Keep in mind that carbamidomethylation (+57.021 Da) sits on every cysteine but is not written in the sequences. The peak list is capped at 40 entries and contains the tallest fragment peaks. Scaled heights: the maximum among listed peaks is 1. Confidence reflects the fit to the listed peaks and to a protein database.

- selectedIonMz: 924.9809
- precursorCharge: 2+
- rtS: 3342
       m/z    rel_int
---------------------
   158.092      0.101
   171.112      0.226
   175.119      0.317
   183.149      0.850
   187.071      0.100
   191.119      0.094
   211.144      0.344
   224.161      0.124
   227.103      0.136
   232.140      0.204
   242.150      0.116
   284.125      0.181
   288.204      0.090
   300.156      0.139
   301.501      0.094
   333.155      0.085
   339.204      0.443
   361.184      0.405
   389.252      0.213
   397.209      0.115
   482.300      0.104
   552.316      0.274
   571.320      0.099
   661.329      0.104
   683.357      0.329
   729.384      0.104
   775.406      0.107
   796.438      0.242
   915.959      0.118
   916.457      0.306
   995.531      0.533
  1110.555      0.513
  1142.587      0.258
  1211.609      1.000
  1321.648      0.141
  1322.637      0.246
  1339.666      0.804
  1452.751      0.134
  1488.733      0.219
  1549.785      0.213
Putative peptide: IGEPIQTDAQLMYTLR - confident
PTMs: none
Molecular formula: C81H133N21O26S
Theoretical neutral mass: 1847.9451 Da
Precursor mass error: +1.1 ppm
Matched intensity: 82%
Bonds covered: 13 of 15
Species: Streptomyces peucetius
Peaks accounted for: y1 at 175.119 | y2 at 288.204 | y3 at 389.252 | y4 at 552.316 | y5 at 683.357 | y6 at 796.438 | y8 at 995.531 | y9 at 1110.555 | y10 at 1211.609 | y11 at 1339.666 | y12 at 1452.751 | y13 at 1549.785 | y13++ at 775.406 | b2 at 171.112 | b3 at 300.156 | b4 at 397.209 | y1-NH3 at 158.092 | y11-H2O at 1321.648 | y11-NH3 at 1322.637 | y11-H2O++ at 661.329 | p-H2O++ at 915.959 | p-NH3++ at 916.457 | int PI-CO at 183.149 | int GE at 187.071 | int PI at 211.144 | int EP at 227.103 | int IQ at 242.150 | int GEP at 284.125 | int PIQ at 339.204

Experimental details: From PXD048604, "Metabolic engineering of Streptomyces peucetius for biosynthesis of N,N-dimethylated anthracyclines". The sample originates from Streptomyces peucetius subsp. caesius. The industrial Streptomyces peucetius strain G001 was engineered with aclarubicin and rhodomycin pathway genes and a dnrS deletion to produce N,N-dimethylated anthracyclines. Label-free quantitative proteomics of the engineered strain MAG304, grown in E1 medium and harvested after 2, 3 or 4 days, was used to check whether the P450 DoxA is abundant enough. Peptides were produced with trypsin as the protease. Tandem mass spectra were obtained on Q Exactive HF by means of HCD fragmentation.